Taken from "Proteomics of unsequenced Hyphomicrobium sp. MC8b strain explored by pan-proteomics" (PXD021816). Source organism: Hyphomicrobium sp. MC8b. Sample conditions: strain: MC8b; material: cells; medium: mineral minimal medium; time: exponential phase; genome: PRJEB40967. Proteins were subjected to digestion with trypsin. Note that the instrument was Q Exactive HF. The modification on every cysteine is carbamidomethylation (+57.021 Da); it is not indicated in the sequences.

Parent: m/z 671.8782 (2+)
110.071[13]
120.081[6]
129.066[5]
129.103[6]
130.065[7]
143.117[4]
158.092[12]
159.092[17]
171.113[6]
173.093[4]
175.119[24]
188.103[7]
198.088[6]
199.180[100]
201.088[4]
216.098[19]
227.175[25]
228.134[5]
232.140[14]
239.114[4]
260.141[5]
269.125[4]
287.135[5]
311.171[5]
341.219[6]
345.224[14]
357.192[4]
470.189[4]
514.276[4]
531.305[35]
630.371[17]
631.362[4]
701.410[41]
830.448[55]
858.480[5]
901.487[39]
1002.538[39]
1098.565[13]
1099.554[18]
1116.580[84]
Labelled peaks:
175.119,y1 +R
232.140,y2 +G
345.224,y3 +L
531.305,y4 +W
630.371,y5 +V
701.410,y6 +A
830.448,y7 +E
901.487,y8 +A
1002.538,y9 +T
1116.580,y10 +N
227.175,b2 +II
341.219,b3 +N
158.092,y1-NH3
514.276,y4-NH3
1098.565,y10-H2O
1099.554,y10-NH3
199.180,a2
143.117,int AV-CO
171.113,int AV
173.093,int TA
188.103,int NT-CO
198.088,int NT-H2O
201.088,int AE
216.098,int NT
228.134,int IN
269.125,int NTA-H2O
287.135,int NTA
357.192,int AVW
159.092,immonium W
Leading candidate: IINTAEAVWLGR
Estimated confidence: firm
Monoisotopic mass: 1341.7405 Da
Error: +1.0 ppm
Intensity explained: 91%
Bond coverage: 10 of 11
From protein: Leucyl aminopeptidase (SAMN04488557_0459, A0A1I7MVG0)
Observed mass: 1341.742 Da
Order not shown by the fragments: none